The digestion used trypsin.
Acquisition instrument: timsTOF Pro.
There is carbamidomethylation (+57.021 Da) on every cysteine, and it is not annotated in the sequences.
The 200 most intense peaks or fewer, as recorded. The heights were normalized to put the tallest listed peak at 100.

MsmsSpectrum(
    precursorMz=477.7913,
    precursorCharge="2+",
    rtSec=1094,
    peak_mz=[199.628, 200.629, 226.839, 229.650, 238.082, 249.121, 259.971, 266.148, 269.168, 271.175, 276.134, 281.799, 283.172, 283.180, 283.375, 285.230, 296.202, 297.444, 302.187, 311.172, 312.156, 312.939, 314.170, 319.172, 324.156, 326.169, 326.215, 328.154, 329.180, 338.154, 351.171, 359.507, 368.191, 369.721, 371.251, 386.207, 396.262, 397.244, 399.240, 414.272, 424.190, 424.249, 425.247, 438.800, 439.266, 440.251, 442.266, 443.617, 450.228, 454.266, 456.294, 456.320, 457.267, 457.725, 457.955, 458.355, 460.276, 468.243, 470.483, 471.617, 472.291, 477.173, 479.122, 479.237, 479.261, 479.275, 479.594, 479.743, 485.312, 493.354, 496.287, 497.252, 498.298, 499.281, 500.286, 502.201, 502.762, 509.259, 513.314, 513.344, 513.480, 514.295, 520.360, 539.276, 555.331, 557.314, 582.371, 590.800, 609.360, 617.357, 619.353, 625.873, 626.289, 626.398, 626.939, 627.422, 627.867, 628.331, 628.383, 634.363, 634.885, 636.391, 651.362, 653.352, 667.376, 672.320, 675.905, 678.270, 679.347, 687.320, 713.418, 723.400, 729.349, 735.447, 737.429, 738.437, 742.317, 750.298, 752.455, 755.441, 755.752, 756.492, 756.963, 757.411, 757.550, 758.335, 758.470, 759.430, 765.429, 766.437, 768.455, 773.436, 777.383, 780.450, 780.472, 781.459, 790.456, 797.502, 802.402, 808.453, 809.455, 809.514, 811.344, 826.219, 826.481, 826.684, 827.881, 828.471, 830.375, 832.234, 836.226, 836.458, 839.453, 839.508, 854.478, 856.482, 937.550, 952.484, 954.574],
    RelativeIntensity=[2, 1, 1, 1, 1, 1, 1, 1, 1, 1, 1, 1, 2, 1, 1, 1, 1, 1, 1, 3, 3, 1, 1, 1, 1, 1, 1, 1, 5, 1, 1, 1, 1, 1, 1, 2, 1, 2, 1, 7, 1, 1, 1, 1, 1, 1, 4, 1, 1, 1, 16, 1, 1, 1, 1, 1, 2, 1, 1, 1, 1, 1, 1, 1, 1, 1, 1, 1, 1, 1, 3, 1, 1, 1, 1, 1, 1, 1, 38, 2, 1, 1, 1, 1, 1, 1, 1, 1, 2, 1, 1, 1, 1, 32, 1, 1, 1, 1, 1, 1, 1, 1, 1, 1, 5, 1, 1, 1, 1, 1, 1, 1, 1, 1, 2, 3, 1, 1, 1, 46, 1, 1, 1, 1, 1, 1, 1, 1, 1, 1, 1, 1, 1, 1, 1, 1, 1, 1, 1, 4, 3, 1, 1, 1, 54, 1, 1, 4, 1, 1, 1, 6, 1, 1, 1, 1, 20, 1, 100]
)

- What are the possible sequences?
  - KAELGPALR: 0.99

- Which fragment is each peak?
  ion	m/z
y2-NH3	271.175
b3-H2O	311.172
b3-NH3	312.156
internal AEL	314.170
b3	329.180
a4	414.272
y4-NH3	439.266
b4	442.266
y4	456.294
y5-NH3	496.287
b5	499.281
y5	513.314
y6	626.398
b7	667.376
y7-H2O	737.429
y7	755.441
y8	826.481
prec	954.574

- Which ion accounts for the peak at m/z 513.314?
  It is y5 at m/z 513.314: the last 5 residues (GPALR), charge 1+.

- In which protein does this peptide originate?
  Ribonuclease 3 (rnc, B8H627), residues 94 to 102.

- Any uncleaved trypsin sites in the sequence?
  1, after K1.